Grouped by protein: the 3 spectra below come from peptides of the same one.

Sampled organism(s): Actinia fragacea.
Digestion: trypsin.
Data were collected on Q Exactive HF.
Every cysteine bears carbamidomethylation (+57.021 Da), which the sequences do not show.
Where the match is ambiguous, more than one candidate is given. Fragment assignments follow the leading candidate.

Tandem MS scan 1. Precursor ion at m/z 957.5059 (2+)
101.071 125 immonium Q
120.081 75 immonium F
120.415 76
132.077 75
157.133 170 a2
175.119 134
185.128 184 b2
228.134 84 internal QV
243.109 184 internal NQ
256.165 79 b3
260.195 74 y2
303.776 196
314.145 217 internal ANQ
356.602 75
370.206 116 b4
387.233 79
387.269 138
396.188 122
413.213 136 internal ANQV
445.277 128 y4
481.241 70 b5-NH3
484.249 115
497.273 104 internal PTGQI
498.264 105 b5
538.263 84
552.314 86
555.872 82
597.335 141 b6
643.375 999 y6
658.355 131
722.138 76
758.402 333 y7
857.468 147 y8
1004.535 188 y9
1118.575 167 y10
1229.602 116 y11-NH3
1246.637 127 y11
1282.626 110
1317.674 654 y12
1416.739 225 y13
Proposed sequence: AIANQVAQNFVDPTGQIK
How sure: 99%

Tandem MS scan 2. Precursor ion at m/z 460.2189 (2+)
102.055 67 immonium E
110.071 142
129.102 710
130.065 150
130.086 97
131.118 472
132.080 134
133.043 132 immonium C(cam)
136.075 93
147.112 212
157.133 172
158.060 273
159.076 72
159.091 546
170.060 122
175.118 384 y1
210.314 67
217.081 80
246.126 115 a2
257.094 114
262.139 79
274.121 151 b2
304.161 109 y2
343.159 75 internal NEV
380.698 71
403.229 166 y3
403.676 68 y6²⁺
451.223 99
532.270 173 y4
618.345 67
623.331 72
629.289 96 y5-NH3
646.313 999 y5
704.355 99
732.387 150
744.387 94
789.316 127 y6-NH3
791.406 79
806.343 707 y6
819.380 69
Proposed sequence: LCNEVER
How sure: 99%

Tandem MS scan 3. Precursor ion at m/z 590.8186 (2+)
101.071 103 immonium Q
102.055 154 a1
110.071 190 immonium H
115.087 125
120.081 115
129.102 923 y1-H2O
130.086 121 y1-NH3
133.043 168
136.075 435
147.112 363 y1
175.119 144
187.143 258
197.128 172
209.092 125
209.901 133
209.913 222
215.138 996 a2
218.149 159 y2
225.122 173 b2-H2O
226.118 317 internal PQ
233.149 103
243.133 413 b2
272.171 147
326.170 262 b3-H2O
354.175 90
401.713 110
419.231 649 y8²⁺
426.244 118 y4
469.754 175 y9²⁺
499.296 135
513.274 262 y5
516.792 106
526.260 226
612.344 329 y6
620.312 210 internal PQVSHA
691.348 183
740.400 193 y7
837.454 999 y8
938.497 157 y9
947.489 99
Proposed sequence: ELTPQVSHAAK
How sure: 99%

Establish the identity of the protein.
Vinculin (LOC116293823, A0A6P8HPZ5, Actinia tenebrosa).

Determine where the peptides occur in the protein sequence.
LCNEVER (433-439), AIANQVAQNFVDPTGQIK (479-496), ELTPQVSHAAK (560-570).

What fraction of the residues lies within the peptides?
36 out of 970 residues (4%).